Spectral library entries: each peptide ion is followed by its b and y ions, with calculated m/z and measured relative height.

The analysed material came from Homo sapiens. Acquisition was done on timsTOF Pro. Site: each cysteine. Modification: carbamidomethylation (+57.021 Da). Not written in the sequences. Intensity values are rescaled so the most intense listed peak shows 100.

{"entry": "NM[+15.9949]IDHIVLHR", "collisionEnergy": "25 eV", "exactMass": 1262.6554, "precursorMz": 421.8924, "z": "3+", "mz": [262.09, 262.67, 312.18, 319.21, 375.17, 387.74, 425.26, 445.25, 490.20, 501.80, 524.33, 575.31, 627.26, 637.41, 839.41, 889.50], "height": [45, 50, 51, 41, 14, 53, 100, 23, 28, 28, 90, 29, 31, 36, 5, 5], "assignment": ["b2", "y4 2+", "y2", "y5 2+", "b3", "y6 2+", "y3", "y7 2+", "b4", "y8 2+", "y4", "y9 2+", "b5", "y5", "b7", "y7"]}

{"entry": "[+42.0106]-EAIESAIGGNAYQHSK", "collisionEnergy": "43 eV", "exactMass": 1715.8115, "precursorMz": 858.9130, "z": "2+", "mz": [243.10, 356.18, 371.20, 485.22, 499.26, 572.26, 643.29, 662.33, 733.36, 756.38, 847.41, 904.43, 961.45, 984.46, 1055.50, 1074.53, 1145.57, 1232.60], "height": [72, 64, 100, 37, 60, 46, 63, 42, 10, 48, 30, 57, 39, 9, 32, 40, 18, 42], "assignment": ["b2", "b3", "y3", "b4", "y4", "b5", "b6", "y5", "y6", "b7", "y7", "y8", "y9", "b10", "b11", "y10", "y11", "y12"]}

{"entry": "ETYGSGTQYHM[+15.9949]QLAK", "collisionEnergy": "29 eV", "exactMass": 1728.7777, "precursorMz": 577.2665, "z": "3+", "mz": [459.29, 538.21, 640.31, 668.82, 743.39, 750.35, 906.45], "height": [52, 42, 88, 95, 48, 100, 69], "assignment": ["y4", "b5", "y11 2+", "y12 2+", "y6", "y13 2+", "y7"]}

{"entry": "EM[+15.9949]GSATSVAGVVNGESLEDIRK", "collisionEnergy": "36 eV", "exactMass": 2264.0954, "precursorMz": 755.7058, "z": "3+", "mz": [277.09, 303.21, 416.30, 421.14, 430.75, 492.18, 523.78, 531.32, 580.80, 593.22, 630.33, 660.37, 679.87, 680.26, 708.38, 743.90, 773.45, 779.32, 793.43, 836.95, 850.36, 860.48, 887.47, 907.38, 922.99, 966.51, 989.53, 995.02, 1006.45, 1046.55, 1160.59, 1259.66, 1415.75], "height": [35, 75, 36, 7, 39, 34, 48, 36, 100, 33, 77, 24, 57, 48, 36, 58, 52, 24, 73, 87, 30, 57, 75, 28, 48, 45, 7, 20, 20, 19, 42, 30, 20], "assignment": ["b2", "y2", "y3", "b4", "y7 2+", "b5", "y9 2+", "y4", "y10 2+", "b6", "y11 2+", "y5", "y12 2+", "b7", "y13 2+", "y14 2+", "y6", "b8", "y15 2+", "y16 2+", "b9", "y7", "y17 2+", "b10", "y18 2+", "y19 2+", "y8", "y20 2+", "b11", "y9", "y10", "y11", "y13"]}

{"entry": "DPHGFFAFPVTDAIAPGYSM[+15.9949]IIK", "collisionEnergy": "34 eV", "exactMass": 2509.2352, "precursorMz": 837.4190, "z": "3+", "mz": [373.28, 462.75, 498.27, 508.73, 520.32, 558.27, 607.35, 666.31, 698.36, 701.82, 758.37, 772.34, 793.89, 796.42, 827.43, 919.41, 924.49, 979.01, 995.52, 1108.61, 1115.53], "height": [46, 100, 34, 38, 13, 29, 34, 31, 33, 29, 10, 16, 29, 28, 38, 12, 47, 32, 24, 21, 15], "assignment": ["y3", "y8 2+", "y9 2+", "b9 2+", "y4", "b10 2+", "y5", "b12 2+", "y13 2+", "b13 2+", "b14 2+", "b7", "b15 2+", "y15 2+", "y7", "b8", "y8", "y18 2+", "y9", "y10", "b10"]}

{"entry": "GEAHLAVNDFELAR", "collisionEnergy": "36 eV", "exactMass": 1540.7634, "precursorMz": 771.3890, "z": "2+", "mz": [359.24, 395.17, 508.25, 579.29, 635.35, 678.36, 864.42, 907.43, 963.49, 1034.53, 1147.61, 1296.62], "height": [76, 84, 82, 80, 12, 49, 100, 15, 46, 23, 40, 74], "assignment": ["y3", "b4", "b5", "b6", "y5", "b7", "y7", "b9", "y8", "y9", "y10", "b12"]}

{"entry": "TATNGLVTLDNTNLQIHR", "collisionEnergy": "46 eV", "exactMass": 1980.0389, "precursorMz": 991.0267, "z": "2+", "mz": [312.18, 445.20, 553.32, 780.45, 1110.57, 1324.70, 1423.77], "height": [100, 19, 44, 46, 55, 26, 24], "assignment": ["y2", "b5", "y4", "y6", "y9", "y11", "y12"]}

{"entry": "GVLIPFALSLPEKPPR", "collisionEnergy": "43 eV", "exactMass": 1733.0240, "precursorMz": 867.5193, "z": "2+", "mz": [270.18, 369.22, 383.27, 497.32, 698.42, 723.41, 811.51, 836.50, 898.54, 923.53, 1036.61, 1107.65, 1108.68, 1254.72, 1351.77], "height": [94, 75, 94, 55, 91, 100, 26, 51, 73, 71, 30, 73, 13, 41, 10], "assignment": ["b3", "y3", "b4", "y4", "b7", "y6", "b8", "y7", "b9", "y8", "y9", "y10", "b11", "y11", "y12"]}

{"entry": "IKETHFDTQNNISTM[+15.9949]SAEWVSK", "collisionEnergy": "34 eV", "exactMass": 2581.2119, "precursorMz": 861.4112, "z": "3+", "mz": [242.19, 333.21, 371.23, 472.28, 519.29, 527.75, 571.26, 607.79, 609.34, 627.81, 648.34, 664.82, 684.83, 719.37, 721.36, 756.40, 764.87, 806.40, 815.40, 856.40, 871.43, 888.91, 913.91, 953.44, 967.95, 987.45, 1032.47, 1054.49, 1100.54, 1106.50, 1125.51, 1141.52, 1175.04, 1214.58, 1235.07, 1254.60, 1528.74], "height": [27, 53, 15, 24, 30, 35, 49, 30, 30, 32, 41, 40, 27, 13, 100, 26, 36, 52, 38, 51, 36, 13, 45, 13, 39, 17, 20, 33, 13, 12, 22, 27, 40, 33, 45, 26, 20], "assignment": ["b2", "y3", "b3", "b4", "y4", "y9 2+", "y10 2+", "b10 2+", "b5", "y11 2+", "y5", "b11 2+", "y12 2+", "y6", "b12 2+", "b6", "b13 2+", "y7", "b14 2+", "y15 2+", "b7", "b15 2+", "y16 2+", "y8", "b17 2+", "y17 2+", "b18 2+", "y9", "b9", "y19 2+", "b19 2+", "y10", "b20 2+", "b10", "y21 2+", "y11", "b13"]}